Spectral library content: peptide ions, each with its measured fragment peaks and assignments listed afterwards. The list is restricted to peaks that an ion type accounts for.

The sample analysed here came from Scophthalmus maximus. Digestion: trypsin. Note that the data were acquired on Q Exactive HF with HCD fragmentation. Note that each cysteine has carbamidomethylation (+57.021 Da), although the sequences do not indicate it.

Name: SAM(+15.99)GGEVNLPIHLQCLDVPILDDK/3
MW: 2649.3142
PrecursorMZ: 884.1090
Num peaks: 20
110.071 819 H immonium
129.102 999 y1-H2O
130.087 284 y1-NH3
131.082 250 a2
147.114 494 y1
159.078 224 b2
306.115 363 b3
700.389 750 y6
783.409 383 y13(2+)
878.452 333 prec-NH3(3+)
888.476 673 y15(2+)
914.473 226 y8
945.016 282 y16(2+)
993.511 330 y17-NH3(2+)
1002.026 565 y17(2+)
1051.582 601 y18(2+)
1144.622 326 y20(2+)
1173.134 531 y21(2+)
1187.601 233 y10
1428.750 232 y12
Match confidence: confident, 99%

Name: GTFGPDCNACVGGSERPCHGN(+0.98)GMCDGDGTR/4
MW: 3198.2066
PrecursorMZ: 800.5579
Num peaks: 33
120.081 999 F immonium
131.081 116 a2
133.043 75 C(cam) immonium
159.077 123 b2
175.119 99 y1
213.086 61 internal PD
288.135 318 b3-H2O
333.190 239 y3
363.166 139 b4
505.237 188 y5
620.267 76 y6
674.260 121 y19(3+)
707.289 88 y20(3+)
724.276 338 y27(4+)
724.526 546 y27(4+) 13C
724.774 514 y27(4+) 13C2
760.630 94 y21(3+)
780.297 124 y7
784.309 139 y22(3+)
796.053 87 prec-H2O(4+)
822.320 62 y23(3+)
822.657 108 y23(3+) 13C
875.665 183 y24(3+)
914.007 133 y25(3+)
946.361 576 y26(3+)
965.370 572 y27(3+)
968.357 411 y9
982.375 138 y18(2+)
1010.891 574 y19(2+)
1014.397 127 y28(3+)
1060.415 195 y20(2+)
1140.432 245 y21(2+)
1175.967 68 y22(2+)
Match confidence: fairly confident, 90%